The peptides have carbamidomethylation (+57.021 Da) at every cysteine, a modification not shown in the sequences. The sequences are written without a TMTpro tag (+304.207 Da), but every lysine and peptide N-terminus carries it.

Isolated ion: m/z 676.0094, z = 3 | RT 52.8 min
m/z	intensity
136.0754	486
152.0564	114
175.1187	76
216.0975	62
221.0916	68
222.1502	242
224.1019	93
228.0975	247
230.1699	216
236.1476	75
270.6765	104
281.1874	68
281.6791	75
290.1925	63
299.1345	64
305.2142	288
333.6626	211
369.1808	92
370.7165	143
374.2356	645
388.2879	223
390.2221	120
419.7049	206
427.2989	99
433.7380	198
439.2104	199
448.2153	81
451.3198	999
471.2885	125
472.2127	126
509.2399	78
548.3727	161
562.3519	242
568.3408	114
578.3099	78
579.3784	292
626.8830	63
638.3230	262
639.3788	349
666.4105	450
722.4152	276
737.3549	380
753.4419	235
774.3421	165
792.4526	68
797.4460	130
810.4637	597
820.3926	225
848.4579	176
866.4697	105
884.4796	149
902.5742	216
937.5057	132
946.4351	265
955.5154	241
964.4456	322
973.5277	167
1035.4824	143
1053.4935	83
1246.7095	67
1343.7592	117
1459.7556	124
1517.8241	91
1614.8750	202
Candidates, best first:
- S(ph)PPATGSAYGSSQK [99%]
Molecular formula: C72[13C]14H139N18[15N]4O31P | Mass error: -0.1 ppm | Share of listed intensity explained: 54% | Backbone bonds with an ion: 8 of 13 | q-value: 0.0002 | Protein: Thyroid hormone receptor-associated protein 3 (Thrap3, Q569Z6) | Measured neutral mass: 2025.006 Da | Order taken from the database: P2-A4, T5-A8
Ions assigned: 136.0754 imm. Y, 216.0975 int SQ, 221.0916 int YG, 281.6791 y2-17^2, 290.1925 y2^2, 305.2142 cleaved tag, 451.3198 y1, 471.2885 b2-98, 472.2127 b1, 562.3519 y2-17, 568.3408 b3-98, 579.3784 y2, 638.3230 a3, 639.3788 b4-98, 666.4105 y3, 737.3549 b4, 753.4419 y4, 792.4526 y5-18, 797.4460 b6-98, 810.4637 y5, 820.3926 b5-18, 884.4796 b7-98, 955.5154 b8-98, 964.4456 b7-18, 973.5277 y6, 1035.4824 b8-18, 1053.4935 b8

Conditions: The sample material stems from Mus musculus. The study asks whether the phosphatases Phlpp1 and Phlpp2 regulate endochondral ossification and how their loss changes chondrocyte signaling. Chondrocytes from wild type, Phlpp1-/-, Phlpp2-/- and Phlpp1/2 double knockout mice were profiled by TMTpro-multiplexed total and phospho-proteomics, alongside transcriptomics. Recorded for this sample: material: chondrocytes; extract: phosphopeptide enriched (Fe-NTA); fraction: 09. The peptides come from proteins digested with trypsin. The peptides were measured on Orbitrap Fusion Lumos.